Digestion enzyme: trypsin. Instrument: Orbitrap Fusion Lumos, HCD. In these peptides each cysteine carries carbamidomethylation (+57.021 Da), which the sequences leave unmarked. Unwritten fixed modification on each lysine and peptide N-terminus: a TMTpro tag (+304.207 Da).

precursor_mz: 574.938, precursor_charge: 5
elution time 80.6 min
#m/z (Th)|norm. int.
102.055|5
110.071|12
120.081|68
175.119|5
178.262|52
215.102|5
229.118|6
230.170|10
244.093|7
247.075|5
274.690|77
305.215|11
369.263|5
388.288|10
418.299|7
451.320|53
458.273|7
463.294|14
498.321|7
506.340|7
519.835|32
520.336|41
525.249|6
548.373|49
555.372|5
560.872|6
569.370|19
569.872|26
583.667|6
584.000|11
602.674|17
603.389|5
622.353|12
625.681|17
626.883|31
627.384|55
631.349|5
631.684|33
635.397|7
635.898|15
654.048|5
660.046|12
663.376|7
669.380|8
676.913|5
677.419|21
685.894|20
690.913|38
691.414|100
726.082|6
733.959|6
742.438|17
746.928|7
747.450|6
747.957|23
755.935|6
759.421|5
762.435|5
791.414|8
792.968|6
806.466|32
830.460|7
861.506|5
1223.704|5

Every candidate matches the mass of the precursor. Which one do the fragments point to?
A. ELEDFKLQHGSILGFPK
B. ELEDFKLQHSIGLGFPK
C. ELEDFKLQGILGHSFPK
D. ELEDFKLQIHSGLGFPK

A, peptide ELEDFKLQHGSILGFPK.

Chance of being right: 99%
Peak annotations: {"Imm-E": 102.055, "Imm-H": 110.071, "Imm-F": 120.081, "y2^2": 274.690, "cleaved tag": 305.215, "y1": 451.320, "y2": 548.373, "b9^3": 583.667, "b9^3 M+1": 584.000, "b10^3": 602.674, "b11^3": 631.684, "b12^3": 669.380, "b6^2": 685.894, "b14^3": 726.082, "b7^2": 742.438, "b4": 791.414, "b8^2": 806.466}